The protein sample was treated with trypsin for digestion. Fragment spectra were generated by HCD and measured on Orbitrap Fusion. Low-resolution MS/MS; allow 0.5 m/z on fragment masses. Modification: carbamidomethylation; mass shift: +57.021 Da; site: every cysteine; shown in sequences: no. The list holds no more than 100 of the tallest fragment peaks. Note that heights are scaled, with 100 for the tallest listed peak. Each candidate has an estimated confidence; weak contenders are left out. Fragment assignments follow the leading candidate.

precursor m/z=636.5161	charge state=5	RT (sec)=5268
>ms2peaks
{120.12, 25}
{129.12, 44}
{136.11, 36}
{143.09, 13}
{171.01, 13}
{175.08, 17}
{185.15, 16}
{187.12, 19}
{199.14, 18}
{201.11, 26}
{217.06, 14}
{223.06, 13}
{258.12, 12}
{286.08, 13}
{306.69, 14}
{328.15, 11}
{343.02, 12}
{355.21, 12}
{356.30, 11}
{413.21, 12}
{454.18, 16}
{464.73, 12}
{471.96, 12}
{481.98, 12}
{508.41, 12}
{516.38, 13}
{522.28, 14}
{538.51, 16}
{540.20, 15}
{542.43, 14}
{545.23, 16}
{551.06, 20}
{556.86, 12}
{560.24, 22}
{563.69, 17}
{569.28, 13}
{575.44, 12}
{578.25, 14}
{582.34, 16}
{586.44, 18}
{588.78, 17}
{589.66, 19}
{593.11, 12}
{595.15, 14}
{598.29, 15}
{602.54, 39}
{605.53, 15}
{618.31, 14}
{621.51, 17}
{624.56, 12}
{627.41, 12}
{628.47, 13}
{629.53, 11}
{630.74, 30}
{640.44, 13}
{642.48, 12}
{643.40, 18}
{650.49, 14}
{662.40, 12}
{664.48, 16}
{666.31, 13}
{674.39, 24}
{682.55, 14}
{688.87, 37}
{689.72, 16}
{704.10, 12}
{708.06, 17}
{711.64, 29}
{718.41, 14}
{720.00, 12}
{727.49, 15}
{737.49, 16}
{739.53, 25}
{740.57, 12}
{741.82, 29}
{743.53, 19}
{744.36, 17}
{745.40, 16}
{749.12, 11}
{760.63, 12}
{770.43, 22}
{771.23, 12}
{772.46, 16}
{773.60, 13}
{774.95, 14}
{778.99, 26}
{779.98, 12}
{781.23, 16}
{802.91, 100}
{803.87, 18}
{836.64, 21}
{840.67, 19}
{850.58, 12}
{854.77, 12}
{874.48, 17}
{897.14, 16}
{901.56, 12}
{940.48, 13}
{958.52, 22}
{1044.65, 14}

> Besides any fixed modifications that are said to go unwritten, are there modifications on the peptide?
No reportable modification.

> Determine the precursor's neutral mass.
The calculation (m/z − 1.00728) × 5 returns 3177.544 Da.

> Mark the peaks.
778.99 is y14^2+; 836.64 is y15^2+ +D; 958.52 is y17^2+ +DE; 187.12 is b2 +EG; 258.12 is b3 +A; 129.12 is y1-18; 802.91 is b15-18^2+; 136.11 is Imm-Y

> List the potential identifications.
EGADVVISYLSEDEDAAETQRLVEQAGRK
Posterior probability: 99%

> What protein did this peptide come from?
SDR family oxidoreductase (N4G62_11015, A0ABU5LRJ6, Sphingomonas sanguinis), residues 65 to 93; it is shared, with other genes numbering 4.

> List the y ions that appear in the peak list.
y14, y15 and y17.